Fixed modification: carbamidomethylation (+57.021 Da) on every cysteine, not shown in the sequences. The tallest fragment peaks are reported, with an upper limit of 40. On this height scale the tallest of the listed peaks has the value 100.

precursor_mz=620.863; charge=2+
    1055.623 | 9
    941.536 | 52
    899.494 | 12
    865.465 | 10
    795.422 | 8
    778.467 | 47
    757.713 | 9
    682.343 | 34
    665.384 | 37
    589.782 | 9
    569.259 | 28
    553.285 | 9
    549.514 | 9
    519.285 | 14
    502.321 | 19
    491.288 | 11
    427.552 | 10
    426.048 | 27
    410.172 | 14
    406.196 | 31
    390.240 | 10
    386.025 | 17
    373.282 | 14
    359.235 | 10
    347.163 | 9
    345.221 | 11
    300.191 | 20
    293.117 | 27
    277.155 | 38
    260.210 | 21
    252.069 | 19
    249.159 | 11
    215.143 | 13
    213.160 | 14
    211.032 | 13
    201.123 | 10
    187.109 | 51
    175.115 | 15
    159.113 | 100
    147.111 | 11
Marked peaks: {"y1 +K": 147.111, "y3 +LI": 373.282, "y4 +E": 502.321, "y5 +Y": 665.384, "y6 +I": 778.467, "y7 +Y": 941.536, "b2 +SV": 187.109, "b3 +I": 300.191, "a2": 159.113, "int VI": 213.160, "int IY-CO": 249.159, "int IY": 277.155, "int IYI": 390.240, "int IYE": 406.196, "int YIYE": 569.259}
Top candidate: SVIYIYELIK
Confidence: 0.99
Calculated monoisotopic mass: 1239.7115 Da | Intensity explained: 58% | Bond coverage: 7 of 9 | Taxon: Plasmodium falciparum | Precursor neutral mass: 1239.711 Da | Order not fixed by the main ion series: S1-V2

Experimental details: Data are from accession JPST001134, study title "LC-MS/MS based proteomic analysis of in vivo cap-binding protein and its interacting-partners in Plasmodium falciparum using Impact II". Derived from Plasmodium falciparum 3D7. Conditions of this sample: strain: 3D7. Proteins were subjected to digestion with trypsin. Mass spectrometer used: impact II.